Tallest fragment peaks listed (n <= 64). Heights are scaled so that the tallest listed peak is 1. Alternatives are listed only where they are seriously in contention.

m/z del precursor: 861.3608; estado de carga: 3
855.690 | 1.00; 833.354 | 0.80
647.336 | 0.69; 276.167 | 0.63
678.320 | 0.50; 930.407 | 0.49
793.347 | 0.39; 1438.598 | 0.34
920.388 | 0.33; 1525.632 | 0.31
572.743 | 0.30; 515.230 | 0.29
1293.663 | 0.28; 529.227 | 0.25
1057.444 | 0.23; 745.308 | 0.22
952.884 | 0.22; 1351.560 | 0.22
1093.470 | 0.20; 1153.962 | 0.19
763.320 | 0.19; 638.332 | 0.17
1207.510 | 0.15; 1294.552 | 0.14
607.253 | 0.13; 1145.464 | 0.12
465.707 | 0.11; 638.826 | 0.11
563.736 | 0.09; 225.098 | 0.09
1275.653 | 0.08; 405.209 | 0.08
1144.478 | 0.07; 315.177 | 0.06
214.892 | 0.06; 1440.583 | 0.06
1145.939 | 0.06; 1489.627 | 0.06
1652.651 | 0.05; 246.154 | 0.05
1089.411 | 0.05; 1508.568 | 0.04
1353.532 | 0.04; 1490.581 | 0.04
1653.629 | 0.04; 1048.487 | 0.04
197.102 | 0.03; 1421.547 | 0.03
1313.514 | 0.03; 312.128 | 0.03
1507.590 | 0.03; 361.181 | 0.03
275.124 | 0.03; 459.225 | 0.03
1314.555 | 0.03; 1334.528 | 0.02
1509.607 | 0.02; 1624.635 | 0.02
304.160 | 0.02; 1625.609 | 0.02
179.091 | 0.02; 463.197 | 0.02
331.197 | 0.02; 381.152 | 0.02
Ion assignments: 276.167 [y2] | 405.209 [y3] | 678.320 [y5] | 793.347 [y6] | 930.407 [y7] | 465.707 [y7++] | 1093.470 [y8] | 1207.510 [y9] | 1294.552 [y10] | 1351.560 [y11] | 1438.598 [y12] | 1525.632 [y13] | 763.320 [y13++] | 315.177 [b3] | 833.354 [b8] | 920.388 [b9] | 1057.444 [b10] | 529.227 [b10++] | 1144.478 [b11] | 572.743 [b11++] | 745.308 [b15++] | 952.884 [b18++] | 1153.962 [b21++] | 1334.528 [y11-NH3] | 563.736 [b11-H2O++] | 607.253 [b12-H2O++] | 855.690 [p-NH3+++] | 197.102 [internal SH-CO] | 225.098 [internal SH] | 312.128 [internal SHS]
Peptide call: GTRGSQMDSHSSGSNYHDSWETR 99%
Modified residues: none
Mass error: -1.2 ppm
Protein: Zinc finger CCCH domain-containing protein 13 (Zc3h13, E9Q784)
Residues: 638-660
Organism: Mus musculus
Neutral mass: 2581.061 Da
Order not fixed by the main ion series: G1-R3, G4-D8, S19-W20, T22-R23

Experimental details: The specimen is from Mus musculus. The sample: material: nuclear extract; extract: GFP-trap immunoprecipitate. The digest was prepared with trypsin. Run on Q Exactive HF-X, fragmented with HCD.